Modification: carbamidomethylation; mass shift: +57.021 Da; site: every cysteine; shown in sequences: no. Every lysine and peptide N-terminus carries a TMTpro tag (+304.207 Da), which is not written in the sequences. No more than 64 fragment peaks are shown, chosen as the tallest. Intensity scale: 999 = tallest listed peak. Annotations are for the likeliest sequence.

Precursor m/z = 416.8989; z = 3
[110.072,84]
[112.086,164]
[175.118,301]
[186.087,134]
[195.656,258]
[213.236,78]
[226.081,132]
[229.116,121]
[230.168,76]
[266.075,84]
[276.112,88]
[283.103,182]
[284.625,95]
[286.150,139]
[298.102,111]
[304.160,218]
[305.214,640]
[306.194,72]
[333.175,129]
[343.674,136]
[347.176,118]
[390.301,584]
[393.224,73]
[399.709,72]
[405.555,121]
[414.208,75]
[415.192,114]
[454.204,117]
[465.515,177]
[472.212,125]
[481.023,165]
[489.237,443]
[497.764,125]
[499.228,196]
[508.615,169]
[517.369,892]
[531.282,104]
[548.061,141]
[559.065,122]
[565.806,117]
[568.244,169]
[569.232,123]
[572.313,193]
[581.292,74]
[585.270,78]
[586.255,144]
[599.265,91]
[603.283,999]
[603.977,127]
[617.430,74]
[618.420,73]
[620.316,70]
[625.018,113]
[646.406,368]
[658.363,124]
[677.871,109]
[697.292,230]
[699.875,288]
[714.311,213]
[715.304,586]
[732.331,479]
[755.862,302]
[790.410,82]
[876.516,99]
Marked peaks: 603.283 -> y5, 517.369 -> b2, 305.214 -> intact tag, 715.304 -> y6-NH3, 390.301 -> a1, 732.331 -> y6, 489.237 -> y4, 646.406 -> b3, 175.118 -> y1, 304.160 -> y2, 714.311 -> y6-H2O, 112.086 -> imm. R-NH3, 586.255 -> y5-NH3, 286.150 -> y2-H2O, 186.087 -> int GQ, 472.212 -> y4-NH3, 229.116 -> int VE, 415.192 -> y3-NH3, 585.270 -> y5-H2O, 414.208 -> y3-H2O, 618.420 -> a3
Proposed peptide: IVENGQER (99%)
Chemical formula: C46[13C]7H90N14[15N]2O18 | Mass error: -3.7 ppm | Explained intensity: 55% | Cleavages seen: 5 of 7 | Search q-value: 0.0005

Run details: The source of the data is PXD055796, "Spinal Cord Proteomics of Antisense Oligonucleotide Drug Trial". Sample organism: Homo sapiens. Recorded for this sample: run type: fraction series; material: spinal cord tissue; extract: high-pH reversed-phase peptide fraction; fraction: 49. The digesting enzyme was trypsin. Recorded with HCD fragmentation (instrument: Orbitrap Astral).